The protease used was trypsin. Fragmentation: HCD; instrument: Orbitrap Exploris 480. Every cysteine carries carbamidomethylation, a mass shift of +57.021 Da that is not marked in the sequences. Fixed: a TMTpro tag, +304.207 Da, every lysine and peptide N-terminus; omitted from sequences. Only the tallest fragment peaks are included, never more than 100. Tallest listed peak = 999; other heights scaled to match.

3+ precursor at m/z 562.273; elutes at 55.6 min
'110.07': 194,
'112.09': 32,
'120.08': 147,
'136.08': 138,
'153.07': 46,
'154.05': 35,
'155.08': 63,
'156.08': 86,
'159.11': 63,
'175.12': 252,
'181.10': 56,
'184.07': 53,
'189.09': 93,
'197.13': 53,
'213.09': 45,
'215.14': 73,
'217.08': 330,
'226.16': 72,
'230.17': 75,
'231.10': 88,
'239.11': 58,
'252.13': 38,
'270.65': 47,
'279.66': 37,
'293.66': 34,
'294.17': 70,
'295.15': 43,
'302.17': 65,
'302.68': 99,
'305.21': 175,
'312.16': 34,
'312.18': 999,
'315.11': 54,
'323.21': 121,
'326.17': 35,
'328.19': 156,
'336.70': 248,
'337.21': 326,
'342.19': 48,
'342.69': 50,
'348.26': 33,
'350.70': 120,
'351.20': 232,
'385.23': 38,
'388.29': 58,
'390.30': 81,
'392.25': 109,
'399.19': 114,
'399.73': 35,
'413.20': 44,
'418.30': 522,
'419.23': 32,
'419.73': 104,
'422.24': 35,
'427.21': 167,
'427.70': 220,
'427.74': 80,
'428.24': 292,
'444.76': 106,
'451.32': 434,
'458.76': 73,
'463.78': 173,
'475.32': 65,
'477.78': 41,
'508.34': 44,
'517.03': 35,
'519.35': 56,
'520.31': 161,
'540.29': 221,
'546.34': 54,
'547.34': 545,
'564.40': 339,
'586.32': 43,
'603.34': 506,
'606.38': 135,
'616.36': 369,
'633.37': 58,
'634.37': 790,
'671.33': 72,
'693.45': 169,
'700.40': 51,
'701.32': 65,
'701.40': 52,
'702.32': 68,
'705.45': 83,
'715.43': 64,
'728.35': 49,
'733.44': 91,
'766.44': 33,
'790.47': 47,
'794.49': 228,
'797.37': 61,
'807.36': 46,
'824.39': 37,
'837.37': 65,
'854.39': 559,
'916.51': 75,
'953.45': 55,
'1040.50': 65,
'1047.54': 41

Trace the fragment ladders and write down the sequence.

Precursor (3+) at m/z 562.273: neutral mass 1683.797 Da.

y ions in order from the C-terminus, measured from water plus a proton (19.018):
y1 175.12: +156.10 = R
y2 312.18: +137.06 = H
y3 427.21: +115.03 = D
y4 540.29: +113.08 = L/I
y5 671.33: +131.04 = M
y6 728.35: +57.02 = G
Last y -> MH+ (whole peptide): 956.45 = an open gap

b ladder as read from the N-terminus, with a proton (1.007) as the base:
b1 418.30: +417.29 = L/I with the terminal +304.21
b2 547.34: +129.04 = E
b3 634.37: +87.03 = S
b4 733.44: +99.07 = V
b5 790.47: +57.03 = G

The complement of y 728.35 lies 166.99 from b 790.47: S(+79.97)

It matches LESVGS[Phospho]GMLDHR, which is 1683.798 Da by calculation. The steps do not tell L from I, so the letters chosen there are not shown by the ladders.

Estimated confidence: confident
Fragment assignments: 312.18 is y2 | 634.37 is b3 | 854.39 is y8-H3PO4 | 547.34 is b2 | 418.30 is b1 | 616.36 is b3-H2O | 217.08 is int. ES | 175.12 is y1 | 540.29 is y4 | 427.70 is y8-H3PO4(2+) | 110.07 is imm(H) | 305.21 is cleaved tag | 427.21 is y3 | 606.38 is a3 | 399.19 is y7-H3PO4(2+) | 189.09 is int. ES-CO | 733.44 is b4 | 705.45 is a4 | 390.30 is a1 | 916.51 is b7-H3PO4 | 671.33 is y5 | 294.17 is y2-H2O | 1040.50 is y10-H3PO4 | 715.43 is b4-H2O | 797.37 is y7-H3PO4 | 519.35 is a2 | 953.45 is y9-H3PO4 | 728.35 is y6 | 790.47 is b5 | 270.65 is y4(2+) | 295.15 is y2-NH3 | 1047.54 is b8-H3PO4 | 112.09 is imm(R-NH3)